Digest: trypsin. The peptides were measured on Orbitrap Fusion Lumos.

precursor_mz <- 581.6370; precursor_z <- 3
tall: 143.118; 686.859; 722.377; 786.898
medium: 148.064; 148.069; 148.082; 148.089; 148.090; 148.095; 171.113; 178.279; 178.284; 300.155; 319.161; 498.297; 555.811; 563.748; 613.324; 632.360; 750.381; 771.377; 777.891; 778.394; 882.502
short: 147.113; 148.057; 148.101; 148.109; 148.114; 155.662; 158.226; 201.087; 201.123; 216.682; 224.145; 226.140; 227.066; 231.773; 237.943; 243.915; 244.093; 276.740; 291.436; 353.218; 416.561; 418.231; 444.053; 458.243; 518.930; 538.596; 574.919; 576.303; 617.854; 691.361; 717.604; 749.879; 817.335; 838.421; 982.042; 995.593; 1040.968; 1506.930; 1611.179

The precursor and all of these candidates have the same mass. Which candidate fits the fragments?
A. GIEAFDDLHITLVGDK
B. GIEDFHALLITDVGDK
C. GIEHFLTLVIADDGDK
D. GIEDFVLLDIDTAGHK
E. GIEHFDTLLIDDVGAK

Choice A, GIEAFDDLHITLVGDK.

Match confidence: firm, 99%
Annotation:
| m/z | ion |
|---|---|
| 147.113 | y1+ |
| 319.161 | y3+ |
| 418.231 | y4+ |
| 632.360 | y6+ |
| 882.502 | y8+ |
| 995.593 | y9+ |
| 498.297 | y9++ |
| 555.811 | y10++ |
| 613.324 | y11++ |
| 686.859 | y12++ |
| 722.377 | y13++ |
| 786.898 | y14++ |
| 171.113 | b2+ |
| 300.155 | b3+ |
| 777.891 | y14-H2O++ |
| 143.118 | a2+ |
| 201.087 | internal EA |
| 778.394 | y14-H2O++ iso1 |